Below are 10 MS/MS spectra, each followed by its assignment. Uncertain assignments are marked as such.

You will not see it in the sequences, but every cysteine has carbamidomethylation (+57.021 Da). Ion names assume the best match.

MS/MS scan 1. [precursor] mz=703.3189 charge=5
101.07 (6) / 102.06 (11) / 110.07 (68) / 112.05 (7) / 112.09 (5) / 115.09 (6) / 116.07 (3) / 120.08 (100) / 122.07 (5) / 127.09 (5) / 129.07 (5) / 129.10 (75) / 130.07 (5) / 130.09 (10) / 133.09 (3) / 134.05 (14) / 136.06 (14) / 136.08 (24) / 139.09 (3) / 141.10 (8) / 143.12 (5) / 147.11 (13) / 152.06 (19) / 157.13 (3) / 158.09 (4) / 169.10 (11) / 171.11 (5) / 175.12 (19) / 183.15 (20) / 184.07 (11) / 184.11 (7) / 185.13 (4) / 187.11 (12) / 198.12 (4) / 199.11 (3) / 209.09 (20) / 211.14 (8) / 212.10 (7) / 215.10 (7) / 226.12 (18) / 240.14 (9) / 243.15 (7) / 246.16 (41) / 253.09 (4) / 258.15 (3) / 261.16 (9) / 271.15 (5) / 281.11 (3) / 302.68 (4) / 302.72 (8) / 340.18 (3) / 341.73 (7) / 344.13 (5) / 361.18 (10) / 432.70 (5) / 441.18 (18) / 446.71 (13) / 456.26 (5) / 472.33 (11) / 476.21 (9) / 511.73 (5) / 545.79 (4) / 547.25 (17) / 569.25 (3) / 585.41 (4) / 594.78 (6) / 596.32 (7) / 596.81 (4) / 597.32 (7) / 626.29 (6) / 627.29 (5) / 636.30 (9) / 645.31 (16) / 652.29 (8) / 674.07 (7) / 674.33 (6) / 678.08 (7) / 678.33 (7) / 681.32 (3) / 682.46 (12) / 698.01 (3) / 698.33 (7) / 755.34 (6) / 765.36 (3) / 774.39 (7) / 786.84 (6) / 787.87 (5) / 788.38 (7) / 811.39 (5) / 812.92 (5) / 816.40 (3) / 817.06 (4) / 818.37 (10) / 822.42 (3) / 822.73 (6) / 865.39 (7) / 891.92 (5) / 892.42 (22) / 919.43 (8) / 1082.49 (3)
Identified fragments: nothing assigned
Top candidate: unknown

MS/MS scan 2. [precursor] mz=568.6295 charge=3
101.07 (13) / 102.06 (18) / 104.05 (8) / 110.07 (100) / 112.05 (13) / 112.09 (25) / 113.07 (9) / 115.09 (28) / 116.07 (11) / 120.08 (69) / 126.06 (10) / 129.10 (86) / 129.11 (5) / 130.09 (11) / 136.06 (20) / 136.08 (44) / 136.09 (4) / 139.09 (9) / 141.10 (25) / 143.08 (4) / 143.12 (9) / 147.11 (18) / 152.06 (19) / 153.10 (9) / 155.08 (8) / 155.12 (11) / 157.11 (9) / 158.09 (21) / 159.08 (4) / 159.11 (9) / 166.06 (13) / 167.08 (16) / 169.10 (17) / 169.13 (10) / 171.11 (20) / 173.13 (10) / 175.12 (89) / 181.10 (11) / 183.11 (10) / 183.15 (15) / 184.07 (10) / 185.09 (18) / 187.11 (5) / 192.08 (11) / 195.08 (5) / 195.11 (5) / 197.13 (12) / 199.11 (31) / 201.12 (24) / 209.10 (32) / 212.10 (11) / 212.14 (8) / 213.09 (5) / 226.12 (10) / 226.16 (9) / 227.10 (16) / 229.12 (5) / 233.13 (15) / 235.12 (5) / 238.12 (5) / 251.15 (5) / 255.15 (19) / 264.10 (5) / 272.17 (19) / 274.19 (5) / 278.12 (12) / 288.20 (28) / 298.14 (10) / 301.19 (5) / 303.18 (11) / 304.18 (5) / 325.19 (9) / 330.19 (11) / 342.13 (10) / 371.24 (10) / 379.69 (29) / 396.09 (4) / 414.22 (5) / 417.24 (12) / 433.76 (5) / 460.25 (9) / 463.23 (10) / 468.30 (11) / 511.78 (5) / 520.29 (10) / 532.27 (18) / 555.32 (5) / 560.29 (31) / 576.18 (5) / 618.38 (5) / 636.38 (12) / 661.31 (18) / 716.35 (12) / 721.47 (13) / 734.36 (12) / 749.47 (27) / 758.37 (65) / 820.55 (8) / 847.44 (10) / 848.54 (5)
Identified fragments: 102.06: imm(E) | 112.09: imm(R-NH3) | 129.11: imm(R) | 157.11: y1-H2O | 158.09: y1-NH3 | 169.10: b2-H3PO4 | 175.12: y1 | 288.20: y2 | 325.19: b3-H3PO4 | 342.13: int PED | 379.69: y6^2 | 417.24: y3 | 468.30: int RPLT | 532.27: y4 | 636.38: b6-H3PO4 | 661.31: y5 | 716.35: b6-H2O | 734.36: b6 | 749.47: b7-H3PO4 | 758.37: y6 | 847.44: b7 | 848.54: b8-H3PO4
Top candidate: S[Phospho]VRPLTLVPEDELR
Match confidence: 95%
Alternatives: SVRPLT[Phospho]LVPEDELR (prob. 5%)
Calculated monoisotopic mass: 1702.8655 Da | Mass error: +0.7 ppm | Explained intensity: 29%

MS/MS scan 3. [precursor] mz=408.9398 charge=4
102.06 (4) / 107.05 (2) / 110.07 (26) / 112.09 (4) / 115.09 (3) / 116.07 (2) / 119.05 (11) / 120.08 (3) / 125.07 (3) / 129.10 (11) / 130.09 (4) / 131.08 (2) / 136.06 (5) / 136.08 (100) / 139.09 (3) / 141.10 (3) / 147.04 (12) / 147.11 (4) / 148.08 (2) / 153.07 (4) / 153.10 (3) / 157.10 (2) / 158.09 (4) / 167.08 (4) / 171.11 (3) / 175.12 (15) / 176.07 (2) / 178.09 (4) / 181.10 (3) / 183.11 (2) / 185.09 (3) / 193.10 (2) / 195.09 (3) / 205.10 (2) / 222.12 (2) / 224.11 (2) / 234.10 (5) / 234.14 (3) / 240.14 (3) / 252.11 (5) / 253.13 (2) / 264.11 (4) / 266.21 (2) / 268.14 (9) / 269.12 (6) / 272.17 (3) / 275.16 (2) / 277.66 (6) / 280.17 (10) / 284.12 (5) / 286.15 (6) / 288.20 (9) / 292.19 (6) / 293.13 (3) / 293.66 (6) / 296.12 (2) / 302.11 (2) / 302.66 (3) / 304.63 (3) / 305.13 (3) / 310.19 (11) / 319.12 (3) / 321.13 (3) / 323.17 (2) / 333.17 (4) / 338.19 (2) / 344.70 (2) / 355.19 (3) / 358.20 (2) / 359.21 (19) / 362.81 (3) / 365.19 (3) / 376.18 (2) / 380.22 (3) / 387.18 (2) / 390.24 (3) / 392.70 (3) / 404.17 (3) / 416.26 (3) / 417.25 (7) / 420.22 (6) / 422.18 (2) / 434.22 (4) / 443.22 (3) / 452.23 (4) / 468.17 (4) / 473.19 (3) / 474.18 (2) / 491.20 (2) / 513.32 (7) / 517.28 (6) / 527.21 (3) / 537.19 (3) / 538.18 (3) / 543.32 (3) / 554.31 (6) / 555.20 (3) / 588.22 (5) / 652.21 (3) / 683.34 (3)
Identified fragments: 102.06: a1 | 110.07: imm(H) | 112.09: imm(R-NH3) | 158.09: y1-NH3 | 175.12: y1 | 268.14: b2-H2O | 269.12: b2-NH3 | 277.66: y4^2 | 286.15: b2 | 288.20: y2 | 333.17: y5-H2O^2 | 365.19: b3-H2O | 392.70: y6^2 | 417.25: y3 | 434.22: y7-H2O^2 | 443.22: y7^2 | 452.23: b4-H2O | 554.31: y4
Top candidate: ERPST[Phospho]PTTEHELR
Match confidence: 65%
Alternatives: ERPS[Phospho]TPTTEHELR (prob. 25%); ERPSTPT[Phospho]TEHELR (prob. 5%)

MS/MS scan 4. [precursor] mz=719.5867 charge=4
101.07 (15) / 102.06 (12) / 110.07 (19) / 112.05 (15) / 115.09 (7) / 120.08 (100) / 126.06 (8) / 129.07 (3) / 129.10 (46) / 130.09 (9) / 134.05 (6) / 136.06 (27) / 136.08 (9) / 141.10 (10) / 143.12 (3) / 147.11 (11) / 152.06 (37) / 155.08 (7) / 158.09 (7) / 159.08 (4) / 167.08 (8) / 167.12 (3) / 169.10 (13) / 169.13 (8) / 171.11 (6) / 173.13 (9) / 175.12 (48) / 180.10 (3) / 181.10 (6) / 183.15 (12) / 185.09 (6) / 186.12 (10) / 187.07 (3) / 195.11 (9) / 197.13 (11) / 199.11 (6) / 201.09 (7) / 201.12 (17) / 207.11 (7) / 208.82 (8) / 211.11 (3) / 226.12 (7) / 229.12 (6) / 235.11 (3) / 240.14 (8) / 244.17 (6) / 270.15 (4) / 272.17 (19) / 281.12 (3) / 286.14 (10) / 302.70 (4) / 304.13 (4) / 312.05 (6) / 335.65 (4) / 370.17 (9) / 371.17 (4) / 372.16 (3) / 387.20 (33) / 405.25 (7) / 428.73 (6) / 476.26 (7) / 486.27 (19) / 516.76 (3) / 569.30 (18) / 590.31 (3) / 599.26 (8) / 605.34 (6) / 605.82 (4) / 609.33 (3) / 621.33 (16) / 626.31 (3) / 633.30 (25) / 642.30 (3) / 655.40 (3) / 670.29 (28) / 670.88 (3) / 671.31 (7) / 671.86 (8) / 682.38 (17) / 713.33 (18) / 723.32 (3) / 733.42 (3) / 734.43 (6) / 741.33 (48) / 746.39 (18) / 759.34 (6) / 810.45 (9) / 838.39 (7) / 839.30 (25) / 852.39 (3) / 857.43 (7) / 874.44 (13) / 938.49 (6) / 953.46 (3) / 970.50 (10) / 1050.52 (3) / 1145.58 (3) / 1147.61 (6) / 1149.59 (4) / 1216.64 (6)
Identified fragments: 101.07: imm(Q) | 102.06: imm(E) | 158.09: y1-NH3 | 175.12: y1 | 240.14: int AAP | 335.65: b8-H3PO4^2 | 370.17: y3-NH3 | 371.17: b9-H3PO4^2 | 387.20: y3 | 405.25: int PPPL | 428.73: y7-H2O^2 | 486.27: y4 | 569.30: y5-CH4SO | 633.30: y5 | 670.29: b8-H3PO4 | 682.38: y6-CH4SO | 741.33: b9-H3PO4 | 746.39: y6 | 810.45: y7-CH4SO | 839.30: b9 | 857.43: y7-NH3 | 874.44: y7 | 938.49: y17-CH4SO^2 | 970.50: y17^2 | 1145.58: b13-H3PO4
Top candidate: DSGRGGS[Phospho]AAPPPLKEGEDSLQIM[Oxidation]VPDR
Match confidence: 60%
Alternatives: DS[Phospho]GRGGSAAPPPLKEGEDSLQIM[Oxidation]VPDR (prob. 40%)

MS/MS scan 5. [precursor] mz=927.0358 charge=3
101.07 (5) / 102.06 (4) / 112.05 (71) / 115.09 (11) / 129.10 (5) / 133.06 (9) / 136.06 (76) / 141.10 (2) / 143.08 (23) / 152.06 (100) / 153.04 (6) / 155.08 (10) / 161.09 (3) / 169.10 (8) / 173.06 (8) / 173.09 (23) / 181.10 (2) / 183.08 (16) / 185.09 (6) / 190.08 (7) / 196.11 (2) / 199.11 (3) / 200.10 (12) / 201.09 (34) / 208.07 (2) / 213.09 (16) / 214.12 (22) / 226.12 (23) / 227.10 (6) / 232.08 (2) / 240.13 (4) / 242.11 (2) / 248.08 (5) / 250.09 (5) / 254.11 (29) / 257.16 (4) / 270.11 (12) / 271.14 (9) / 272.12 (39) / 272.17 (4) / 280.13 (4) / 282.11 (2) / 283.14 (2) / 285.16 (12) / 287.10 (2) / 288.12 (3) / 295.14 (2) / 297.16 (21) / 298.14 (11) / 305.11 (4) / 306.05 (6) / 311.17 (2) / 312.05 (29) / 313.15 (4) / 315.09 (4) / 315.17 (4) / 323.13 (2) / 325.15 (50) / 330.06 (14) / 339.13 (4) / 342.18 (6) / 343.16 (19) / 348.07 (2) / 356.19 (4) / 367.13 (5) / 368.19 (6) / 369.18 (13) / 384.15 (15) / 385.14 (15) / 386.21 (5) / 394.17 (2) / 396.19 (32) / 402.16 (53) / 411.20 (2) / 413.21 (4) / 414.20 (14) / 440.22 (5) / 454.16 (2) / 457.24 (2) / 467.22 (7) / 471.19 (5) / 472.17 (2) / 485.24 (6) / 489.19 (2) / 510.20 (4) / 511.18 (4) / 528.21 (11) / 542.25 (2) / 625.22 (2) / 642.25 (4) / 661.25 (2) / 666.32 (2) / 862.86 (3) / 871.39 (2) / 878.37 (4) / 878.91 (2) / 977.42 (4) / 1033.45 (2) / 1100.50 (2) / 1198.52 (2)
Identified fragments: nothing assigned
Top candidate: none found

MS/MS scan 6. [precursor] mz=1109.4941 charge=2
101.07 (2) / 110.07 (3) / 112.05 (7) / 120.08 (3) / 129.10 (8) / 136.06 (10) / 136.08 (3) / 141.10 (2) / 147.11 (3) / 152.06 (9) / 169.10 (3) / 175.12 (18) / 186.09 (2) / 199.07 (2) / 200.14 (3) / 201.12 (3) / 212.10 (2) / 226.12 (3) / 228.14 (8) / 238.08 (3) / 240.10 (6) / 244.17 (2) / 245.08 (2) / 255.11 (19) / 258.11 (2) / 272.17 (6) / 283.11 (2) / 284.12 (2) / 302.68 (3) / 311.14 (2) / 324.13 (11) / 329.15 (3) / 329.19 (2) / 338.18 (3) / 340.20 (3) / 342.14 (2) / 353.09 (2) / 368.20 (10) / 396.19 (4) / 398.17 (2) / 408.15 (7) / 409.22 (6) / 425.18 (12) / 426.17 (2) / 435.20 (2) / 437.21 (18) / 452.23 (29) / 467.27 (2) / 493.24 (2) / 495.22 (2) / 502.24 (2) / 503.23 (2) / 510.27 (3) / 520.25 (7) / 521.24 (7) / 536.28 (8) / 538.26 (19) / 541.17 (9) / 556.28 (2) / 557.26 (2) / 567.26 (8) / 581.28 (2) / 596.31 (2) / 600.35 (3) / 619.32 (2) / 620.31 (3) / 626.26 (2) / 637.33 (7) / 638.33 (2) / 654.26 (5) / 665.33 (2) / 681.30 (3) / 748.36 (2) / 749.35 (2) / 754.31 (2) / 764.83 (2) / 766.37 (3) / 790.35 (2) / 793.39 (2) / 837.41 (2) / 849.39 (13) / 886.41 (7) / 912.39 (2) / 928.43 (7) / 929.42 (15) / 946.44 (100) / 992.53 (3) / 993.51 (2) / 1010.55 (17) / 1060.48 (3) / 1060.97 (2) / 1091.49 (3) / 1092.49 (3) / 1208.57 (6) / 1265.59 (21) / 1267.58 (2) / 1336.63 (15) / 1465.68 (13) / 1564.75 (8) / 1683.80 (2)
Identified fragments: 136.08: imm(Y) | 141.10: int PA-CO | 169.10: int PA | 175.12: y1 | 186.09: int AN | 200.14: int NI-CO | 228.14: int NI | 258.11: b3-H3PO4 | 329.15: b4-H3PO4 | 338.18: y2 | 353.09: int S[Phospho]AN | 398.17: int PAND | 435.20: y3-NH3 | 452.23: y3 | 495.22: int PPAND | 541.17: b5 | 556.28: b6-H3PO4 | 567.26: y4 | 626.26: a6 | 654.26: b6 | 681.30: y5 | 849.39: y7 | 928.43: y8-H2O | 929.42: y8-NH3 | 946.44: y8 | 1091.49: b11-H2O | 1092.49: b11-H2O iso1 | 1208.57: y10 | 1265.59: y11 | 1336.63: y12 | 1465.68: y13 | 1564.75: y14
Top candidate: TSS[Phospho]ANIVEAGVYPPANDNYR
Match confidence: 55%
Alternatives: TS[Phospho]SANIVEAGVYPPANDNYR (prob. 25%); T[Phospho]SSANIVEAGVYPPANDNYR (prob. 20%)

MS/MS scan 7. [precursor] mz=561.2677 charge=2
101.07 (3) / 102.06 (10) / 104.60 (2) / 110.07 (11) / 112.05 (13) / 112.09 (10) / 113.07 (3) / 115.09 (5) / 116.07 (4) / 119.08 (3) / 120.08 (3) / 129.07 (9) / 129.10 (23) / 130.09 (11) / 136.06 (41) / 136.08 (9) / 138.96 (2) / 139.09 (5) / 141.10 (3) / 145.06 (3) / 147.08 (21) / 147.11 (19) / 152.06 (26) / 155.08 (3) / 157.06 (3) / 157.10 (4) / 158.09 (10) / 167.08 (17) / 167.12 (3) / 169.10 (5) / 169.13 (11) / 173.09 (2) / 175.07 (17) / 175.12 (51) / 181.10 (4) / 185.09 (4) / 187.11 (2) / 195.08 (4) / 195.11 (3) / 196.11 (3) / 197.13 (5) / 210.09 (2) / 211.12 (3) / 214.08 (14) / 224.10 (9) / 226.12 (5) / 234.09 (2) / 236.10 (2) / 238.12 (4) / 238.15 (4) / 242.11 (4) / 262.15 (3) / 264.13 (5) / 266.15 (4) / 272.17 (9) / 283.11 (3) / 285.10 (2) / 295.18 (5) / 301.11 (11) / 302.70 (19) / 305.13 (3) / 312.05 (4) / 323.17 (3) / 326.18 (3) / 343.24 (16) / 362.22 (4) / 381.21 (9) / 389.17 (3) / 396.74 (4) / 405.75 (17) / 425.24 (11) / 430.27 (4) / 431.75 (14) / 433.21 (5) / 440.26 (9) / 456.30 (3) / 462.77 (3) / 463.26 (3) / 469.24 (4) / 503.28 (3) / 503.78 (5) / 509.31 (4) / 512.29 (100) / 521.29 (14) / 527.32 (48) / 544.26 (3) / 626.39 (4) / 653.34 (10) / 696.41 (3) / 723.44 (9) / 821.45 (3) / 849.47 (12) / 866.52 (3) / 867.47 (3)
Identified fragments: 129.10: y1-H2O | 130.09: y1-NH3 | 147.08: a2 | 147.11: y1 | 157.06: b2-H2O | 175.07: b2 | 214.08: b3-H2O | 301.11: b4-H3PO4 | 343.24: y3 | 362.22: y7^2 | 381.21: int PVPS | 396.74: y8-H3PO4^2 | 425.24: y9-H3PO4^2 | 430.27: y4 | 509.31: y5-H2O | 527.32: y5 | 626.39: y6 | 723.44: y7
Top candidate: SSGS[Phospho]PVPSPVK
Match confidence: 99%
Calculated monoisotopic mass: 1120.5166 Da | Mass error: +3.8 ppm | Explained intensity: 27%

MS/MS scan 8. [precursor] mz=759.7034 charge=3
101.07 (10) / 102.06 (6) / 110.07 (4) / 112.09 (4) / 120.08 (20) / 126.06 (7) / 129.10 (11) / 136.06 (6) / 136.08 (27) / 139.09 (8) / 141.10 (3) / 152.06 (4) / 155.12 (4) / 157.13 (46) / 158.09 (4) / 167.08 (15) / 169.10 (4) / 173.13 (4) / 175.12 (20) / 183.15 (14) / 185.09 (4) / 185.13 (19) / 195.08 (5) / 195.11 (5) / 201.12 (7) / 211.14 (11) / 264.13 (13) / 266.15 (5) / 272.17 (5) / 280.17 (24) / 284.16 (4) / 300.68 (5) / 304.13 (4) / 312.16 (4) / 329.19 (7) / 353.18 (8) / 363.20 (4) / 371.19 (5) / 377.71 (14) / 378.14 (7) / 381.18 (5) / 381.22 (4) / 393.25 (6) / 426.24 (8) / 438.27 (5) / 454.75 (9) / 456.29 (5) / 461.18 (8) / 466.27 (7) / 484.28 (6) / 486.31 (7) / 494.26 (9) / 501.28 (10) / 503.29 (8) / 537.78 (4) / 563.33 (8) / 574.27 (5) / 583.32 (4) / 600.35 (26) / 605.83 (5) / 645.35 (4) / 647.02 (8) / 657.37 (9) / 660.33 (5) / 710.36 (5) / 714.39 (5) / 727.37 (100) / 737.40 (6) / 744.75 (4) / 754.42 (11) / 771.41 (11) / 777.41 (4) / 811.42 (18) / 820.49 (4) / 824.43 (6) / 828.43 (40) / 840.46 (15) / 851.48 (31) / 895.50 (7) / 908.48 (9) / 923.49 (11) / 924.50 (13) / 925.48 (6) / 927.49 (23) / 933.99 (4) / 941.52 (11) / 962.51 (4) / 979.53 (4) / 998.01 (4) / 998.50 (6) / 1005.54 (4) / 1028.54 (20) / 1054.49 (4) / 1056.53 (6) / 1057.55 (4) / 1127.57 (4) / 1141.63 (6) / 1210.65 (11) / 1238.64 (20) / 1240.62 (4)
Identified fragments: 101.07: imm(Q) | 102.06: imm(E) | 112.09: imm(R-NH3) | 157.13: a2 | 158.09: y1-NH3 | 175.12: y1 | 185.13: b2 | 300.68: y6^2 | 426.24: int PGSIA | 583.32: y6-NH3 | 600.35: y6 | 714.39: y7 | 771.41: y8 | 828.43: y9 | 924.50: b9-H3PO4 | 941.52: y10 | 998.01: y20-H3PO4^2 | 998.50: y20-H3PO4^2 iso1 | 1056.53: y11 | 1127.57: y12
Top candidate: AIESARNS[Phospho]LQADIGGNPGSIAR
Match confidence: 60%
Alternatives: AIES[Phospho]ARNSLQADIGGNPGSIAR (prob. 40%)

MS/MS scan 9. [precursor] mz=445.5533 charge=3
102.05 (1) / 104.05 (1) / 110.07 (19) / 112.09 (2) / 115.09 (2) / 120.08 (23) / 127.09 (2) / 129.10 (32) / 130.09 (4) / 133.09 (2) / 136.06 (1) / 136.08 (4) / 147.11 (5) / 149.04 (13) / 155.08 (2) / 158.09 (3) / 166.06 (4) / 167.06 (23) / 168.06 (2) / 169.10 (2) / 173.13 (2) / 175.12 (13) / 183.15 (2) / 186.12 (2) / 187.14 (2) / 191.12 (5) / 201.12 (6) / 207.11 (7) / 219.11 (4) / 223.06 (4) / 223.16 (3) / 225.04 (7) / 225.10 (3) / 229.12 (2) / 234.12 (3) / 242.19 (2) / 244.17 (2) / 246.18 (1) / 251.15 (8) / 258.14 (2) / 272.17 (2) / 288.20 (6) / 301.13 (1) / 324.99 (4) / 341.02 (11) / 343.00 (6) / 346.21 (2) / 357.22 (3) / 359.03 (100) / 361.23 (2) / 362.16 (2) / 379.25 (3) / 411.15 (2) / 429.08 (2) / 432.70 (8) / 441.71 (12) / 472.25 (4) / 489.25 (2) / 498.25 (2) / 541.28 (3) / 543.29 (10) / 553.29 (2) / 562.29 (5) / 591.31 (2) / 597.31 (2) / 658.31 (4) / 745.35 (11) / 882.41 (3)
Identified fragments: 110.07: imm(H) | 112.09: imm(R-NH3) | 158.09: y1-NH3 | 175.12: y1 | 242.19: b2 | 288.20: y2 | 357.22: y3-H3PO4 | 379.25: int KLH | 441.71: y8-H3PO4^2 | 472.25: y4-H3PO4 | 498.25: y9-H3PO4^2 | 543.29: y5-H3PO4 | 562.29: y10-H3PO4^2 | 658.31: y6-H3PO4 | 745.35: y7-H3PO4 | 882.41: y8-H3PO4
Top candidate: IKLHSDADS[Phospho]LR
Match confidence: 99%
Calculated monoisotopic mass: 1333.6391 Da | Mass error: -0.8 ppm | Explained intensity: 23%

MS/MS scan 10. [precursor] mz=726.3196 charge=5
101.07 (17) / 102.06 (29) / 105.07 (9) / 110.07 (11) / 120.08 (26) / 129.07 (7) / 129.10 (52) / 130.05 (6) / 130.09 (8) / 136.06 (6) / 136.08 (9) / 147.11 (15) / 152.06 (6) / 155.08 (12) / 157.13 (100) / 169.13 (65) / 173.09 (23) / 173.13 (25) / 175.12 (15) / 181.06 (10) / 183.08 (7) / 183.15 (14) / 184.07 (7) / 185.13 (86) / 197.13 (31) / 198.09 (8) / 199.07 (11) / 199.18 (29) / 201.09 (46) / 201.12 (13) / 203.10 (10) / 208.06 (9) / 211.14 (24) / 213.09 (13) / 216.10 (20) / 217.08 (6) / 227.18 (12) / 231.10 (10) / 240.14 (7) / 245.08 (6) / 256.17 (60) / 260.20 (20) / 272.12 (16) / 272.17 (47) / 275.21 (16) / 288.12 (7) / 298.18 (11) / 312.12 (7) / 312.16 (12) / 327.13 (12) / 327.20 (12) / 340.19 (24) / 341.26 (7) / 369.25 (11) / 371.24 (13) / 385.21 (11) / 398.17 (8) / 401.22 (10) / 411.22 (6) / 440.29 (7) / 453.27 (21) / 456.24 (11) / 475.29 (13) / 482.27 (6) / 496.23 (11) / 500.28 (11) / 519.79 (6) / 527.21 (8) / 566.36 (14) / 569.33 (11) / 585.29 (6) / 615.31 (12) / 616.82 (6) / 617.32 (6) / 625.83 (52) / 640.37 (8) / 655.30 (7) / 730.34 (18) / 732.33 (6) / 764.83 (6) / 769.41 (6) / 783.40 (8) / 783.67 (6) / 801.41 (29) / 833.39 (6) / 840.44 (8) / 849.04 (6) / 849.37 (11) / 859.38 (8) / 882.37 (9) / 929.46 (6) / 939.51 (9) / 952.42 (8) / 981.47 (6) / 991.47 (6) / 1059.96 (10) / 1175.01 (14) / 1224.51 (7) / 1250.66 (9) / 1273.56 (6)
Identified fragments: nothing assigned
Top candidate: unidentified

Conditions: The sample under study is from Neurospora crassa. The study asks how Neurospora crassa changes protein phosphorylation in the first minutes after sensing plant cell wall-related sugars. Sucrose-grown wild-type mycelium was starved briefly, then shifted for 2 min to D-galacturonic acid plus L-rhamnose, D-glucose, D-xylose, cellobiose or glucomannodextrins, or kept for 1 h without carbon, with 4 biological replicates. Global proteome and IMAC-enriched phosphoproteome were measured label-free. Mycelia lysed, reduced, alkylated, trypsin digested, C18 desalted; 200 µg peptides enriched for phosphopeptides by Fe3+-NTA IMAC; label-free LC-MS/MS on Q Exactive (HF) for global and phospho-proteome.